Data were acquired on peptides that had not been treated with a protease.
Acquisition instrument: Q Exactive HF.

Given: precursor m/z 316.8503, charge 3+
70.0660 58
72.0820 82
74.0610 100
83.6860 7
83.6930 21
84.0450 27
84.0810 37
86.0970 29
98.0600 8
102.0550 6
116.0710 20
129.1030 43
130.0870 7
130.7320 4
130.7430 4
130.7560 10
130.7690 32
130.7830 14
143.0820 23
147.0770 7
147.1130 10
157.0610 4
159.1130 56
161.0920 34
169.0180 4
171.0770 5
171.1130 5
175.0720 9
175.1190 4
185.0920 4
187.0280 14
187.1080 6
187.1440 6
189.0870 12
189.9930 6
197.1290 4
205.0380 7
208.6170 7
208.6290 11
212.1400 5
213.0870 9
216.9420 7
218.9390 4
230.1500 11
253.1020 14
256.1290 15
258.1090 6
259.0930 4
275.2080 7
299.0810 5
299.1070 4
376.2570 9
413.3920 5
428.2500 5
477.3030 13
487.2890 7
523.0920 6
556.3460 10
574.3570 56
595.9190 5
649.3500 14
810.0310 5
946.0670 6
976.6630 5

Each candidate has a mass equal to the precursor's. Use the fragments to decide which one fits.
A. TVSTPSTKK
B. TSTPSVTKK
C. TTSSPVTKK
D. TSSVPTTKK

Answer: D

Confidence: firm, 99%
Fragment assignments:
147.11 y1+
74.06 y1++
275.21 y2+
376.26 y3+
477.30 y4+
574.36 y5+
189.09 b2+
129.10 y1-H2O+
130.09 y1-NH3+
230.15 y4-H2O++
556.35 y5-H2O+
171.08 b2-H2O+
258.11 b3-H2O+
161.09 a2+
147.08 internal SS-CO
157.06 internal SS-H2O
159.11 internal SV-CO
175.07 internal SS
187.11 internal SV
197.13 internal VP
428.25 internal PTTK
70.07 immonium P
72.08 immonium V
84.08 immonium K-NH3